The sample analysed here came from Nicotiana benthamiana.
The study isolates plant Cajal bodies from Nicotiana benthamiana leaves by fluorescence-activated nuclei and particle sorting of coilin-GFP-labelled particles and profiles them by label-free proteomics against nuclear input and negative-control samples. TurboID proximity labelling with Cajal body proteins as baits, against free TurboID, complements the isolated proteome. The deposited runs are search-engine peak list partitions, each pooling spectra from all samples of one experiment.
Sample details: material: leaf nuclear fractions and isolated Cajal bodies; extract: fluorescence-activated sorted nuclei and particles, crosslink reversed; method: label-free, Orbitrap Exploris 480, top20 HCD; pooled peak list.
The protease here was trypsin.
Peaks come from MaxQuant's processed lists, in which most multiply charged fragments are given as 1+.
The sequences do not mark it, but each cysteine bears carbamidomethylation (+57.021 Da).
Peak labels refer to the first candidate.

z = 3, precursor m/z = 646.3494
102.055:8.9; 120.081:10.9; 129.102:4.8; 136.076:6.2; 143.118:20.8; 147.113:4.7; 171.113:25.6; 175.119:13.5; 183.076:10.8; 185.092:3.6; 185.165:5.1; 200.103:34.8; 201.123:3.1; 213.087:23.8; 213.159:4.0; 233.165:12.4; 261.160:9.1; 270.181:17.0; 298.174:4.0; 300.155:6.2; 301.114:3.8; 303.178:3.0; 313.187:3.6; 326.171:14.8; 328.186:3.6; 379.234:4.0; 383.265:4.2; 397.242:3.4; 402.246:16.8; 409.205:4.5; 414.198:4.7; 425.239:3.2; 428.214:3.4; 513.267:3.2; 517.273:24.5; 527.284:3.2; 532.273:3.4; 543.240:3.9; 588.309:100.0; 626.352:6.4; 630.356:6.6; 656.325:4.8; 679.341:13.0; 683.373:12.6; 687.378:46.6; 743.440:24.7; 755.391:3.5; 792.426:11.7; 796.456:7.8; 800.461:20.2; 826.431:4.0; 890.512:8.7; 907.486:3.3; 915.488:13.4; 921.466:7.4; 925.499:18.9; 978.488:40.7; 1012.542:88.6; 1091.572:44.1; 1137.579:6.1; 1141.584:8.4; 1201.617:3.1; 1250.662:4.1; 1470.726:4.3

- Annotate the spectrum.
  175.12 y1 +R | 303.18 y2 +Q | 402.25 y3 +V | 517.27 y4 +D | 588.31 y5 +A | 687.38 y6 +V | 800.46 y7 +L | 915.49 y8 +D | 1012.54 y9 +P | 1141.58 y10 +E | 171.11 b2 +AV | 270.18 b3 +V | 383.27 b4 +L | 626.35 b6 +DQ | 683.37 b7 +G | 796.46 b8 +L | 925.50 b9 +E | 1137.58 b11 +PD | 1250.66 b12 +L | 907.49 b9-H2O | 143.12 a2 | 185.09 internal PD-CO | 185.17 internal VL-CO | 213.09 internal PD | 213.16 internal VL | 300.16 internal GLE | 301.11 internal DQG | 326.17 internal PDL | 328.19 internal VLD | 414.20 internal LDQG | 425.24 internal PDLV | 428.21 internal QGLE | 102.06 imm E

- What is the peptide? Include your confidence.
  AVVLDQGLEPDLVADVQR
Assignment confidence: 0.99

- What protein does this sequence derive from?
  Uncharacterized protein LOC104214688 isoform X1 (LOC104214688, A0A1U7VK44, Nicotiana sylvestris), residues 140 to 157; the same sequence is also encoded elsewhere (other genes: 4).